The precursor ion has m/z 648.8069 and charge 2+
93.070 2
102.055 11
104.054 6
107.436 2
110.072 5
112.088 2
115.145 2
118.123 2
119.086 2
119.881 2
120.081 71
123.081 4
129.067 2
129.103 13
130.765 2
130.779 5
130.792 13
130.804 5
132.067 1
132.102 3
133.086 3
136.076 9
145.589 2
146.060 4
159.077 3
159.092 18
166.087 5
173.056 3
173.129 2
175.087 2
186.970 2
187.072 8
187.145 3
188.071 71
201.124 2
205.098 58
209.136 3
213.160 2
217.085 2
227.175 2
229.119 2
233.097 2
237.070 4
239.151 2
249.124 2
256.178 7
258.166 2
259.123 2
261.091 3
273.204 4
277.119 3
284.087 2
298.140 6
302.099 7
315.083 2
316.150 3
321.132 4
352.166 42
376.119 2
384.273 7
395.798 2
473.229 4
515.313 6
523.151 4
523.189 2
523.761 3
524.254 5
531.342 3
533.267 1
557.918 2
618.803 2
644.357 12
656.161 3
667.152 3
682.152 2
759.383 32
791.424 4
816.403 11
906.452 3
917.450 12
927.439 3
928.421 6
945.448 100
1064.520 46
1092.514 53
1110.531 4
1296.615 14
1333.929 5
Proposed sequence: RVKMEDGEFW
Chance of being right: 99%
Precursor error: +1.8 ppm; Matched intensity: 69%; Bond coverage: 8 of 9; Order not fixed by the main ion series: R1-V2
What each peak is:
102.055 → imm(E)
104.054 → imm(M)
112.088 → imm(R-NH3)
120.081 → imm(F)
159.077 → GE-CO internal
159.092 → imm(W)
173.056 → DG internal
187.072 → GE internal
205.098 → y1
233.097 → ME-CO internal
239.151 → b2-NH3
249.124 → EF-CO internal
256.178 → b2
261.091 → ME internal
277.119 → EF internal
284.087 → EDG-H2O internal
302.099 → EDG internal
352.166 → y2
376.119 → MED internal
384.273 → b3
473.229 → b8(2+)
515.313 → b4
644.357 → b5
759.383 → b6
816.403 → b7
917.450 → a8
927.439 → b8-H2O
928.421 → b8-NH3
945.448 → b8
1064.520 → a9
1092.514 → b9
1296.615 → p

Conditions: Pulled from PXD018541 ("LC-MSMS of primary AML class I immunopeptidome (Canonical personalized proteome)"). This sample is of Homo sapiens origin. Sample details: material: leukemic blasts; clinical group: acute myeloid leukemia; extract: MHC class I peptides. Sample preparation did not include digestion with a protease. Which instrument? Q Exactive HF.